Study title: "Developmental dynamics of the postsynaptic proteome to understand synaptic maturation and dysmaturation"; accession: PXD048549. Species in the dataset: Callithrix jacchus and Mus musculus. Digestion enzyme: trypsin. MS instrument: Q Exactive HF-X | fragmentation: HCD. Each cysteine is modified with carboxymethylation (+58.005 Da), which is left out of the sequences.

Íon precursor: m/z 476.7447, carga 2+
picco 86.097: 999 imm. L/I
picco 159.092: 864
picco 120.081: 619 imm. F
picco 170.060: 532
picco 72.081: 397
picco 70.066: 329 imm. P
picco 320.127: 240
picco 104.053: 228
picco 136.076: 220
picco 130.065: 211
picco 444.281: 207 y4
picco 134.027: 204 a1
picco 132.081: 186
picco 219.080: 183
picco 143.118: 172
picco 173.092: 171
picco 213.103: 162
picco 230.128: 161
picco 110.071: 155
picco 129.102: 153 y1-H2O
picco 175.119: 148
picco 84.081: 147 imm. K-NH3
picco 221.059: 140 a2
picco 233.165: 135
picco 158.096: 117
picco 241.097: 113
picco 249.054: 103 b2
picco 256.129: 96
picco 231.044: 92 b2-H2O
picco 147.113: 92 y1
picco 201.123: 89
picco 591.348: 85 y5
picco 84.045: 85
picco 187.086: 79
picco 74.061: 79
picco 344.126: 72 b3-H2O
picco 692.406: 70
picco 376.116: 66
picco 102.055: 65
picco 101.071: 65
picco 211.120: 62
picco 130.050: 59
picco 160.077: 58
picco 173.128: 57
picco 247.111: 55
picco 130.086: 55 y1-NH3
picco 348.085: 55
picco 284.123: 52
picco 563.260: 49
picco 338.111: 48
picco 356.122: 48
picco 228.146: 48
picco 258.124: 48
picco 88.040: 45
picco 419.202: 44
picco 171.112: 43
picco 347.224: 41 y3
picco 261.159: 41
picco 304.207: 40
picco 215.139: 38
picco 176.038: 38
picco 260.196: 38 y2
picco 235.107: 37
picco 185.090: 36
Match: CSLFPSLK - 99%
PTMs: only the fixed ones
Molecular formula: C43H69N9O13S
Precursor error: +1.4 ppm
Matched intensity: 36%
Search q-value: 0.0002
Source protein: Zinc finger protein 365 (ZNF365, A0A2R8P3V0)
Residues: 91-98
Stretches of unproven order: C1-S2